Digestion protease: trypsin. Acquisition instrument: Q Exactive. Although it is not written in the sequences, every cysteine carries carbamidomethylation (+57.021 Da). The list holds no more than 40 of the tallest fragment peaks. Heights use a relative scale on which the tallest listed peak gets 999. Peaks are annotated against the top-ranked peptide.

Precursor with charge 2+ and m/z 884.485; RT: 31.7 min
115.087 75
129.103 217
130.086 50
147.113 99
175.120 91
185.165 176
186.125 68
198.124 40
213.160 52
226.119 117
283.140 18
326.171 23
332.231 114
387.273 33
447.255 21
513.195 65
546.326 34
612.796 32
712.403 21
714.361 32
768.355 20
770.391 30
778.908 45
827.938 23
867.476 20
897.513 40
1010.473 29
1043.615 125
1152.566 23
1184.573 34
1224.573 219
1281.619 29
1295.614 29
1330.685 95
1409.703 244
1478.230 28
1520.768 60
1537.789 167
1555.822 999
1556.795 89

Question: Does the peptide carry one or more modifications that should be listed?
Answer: No modification to report.

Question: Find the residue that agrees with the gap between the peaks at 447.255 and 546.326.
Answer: The difference is 99.071, which corresponds to valine (V), residue mass 99.068.

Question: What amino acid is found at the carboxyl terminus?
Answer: Lysine, i.e. K.

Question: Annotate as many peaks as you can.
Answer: y1 147.113, y3 332.231, y4 447.255, y5 546.326, y9 1043.615, y12 1330.685, y14 1555.822, y15(2+) 827.938, b2 213.160, y1-H2O 129.103, y1-NH3 130.086, y14-H2O 1537.789, a2 185.165, int GK 186.125, int PQ-CO 198.124, int PQ 226.119, int PQG 283.140, int PQGDD 513.195

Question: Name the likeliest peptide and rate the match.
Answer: IVPQGDDVRIEVDGKK
Chance of being right: 0.99

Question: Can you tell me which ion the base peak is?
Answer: m/z 1555.822 is identified as y14, representing the last 14 residues (PQGDDVRIEVDGKK), charge 1+.

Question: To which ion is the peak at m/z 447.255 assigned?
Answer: mz=447.255; ion=y4; description=the last 4 residues (DGKK), charge 1+

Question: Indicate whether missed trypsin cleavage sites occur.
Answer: Cleavage did not occur after R9 and K15; the total is 2.

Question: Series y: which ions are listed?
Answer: y1, y3, y4, y5, y9, y12, y14 and y15.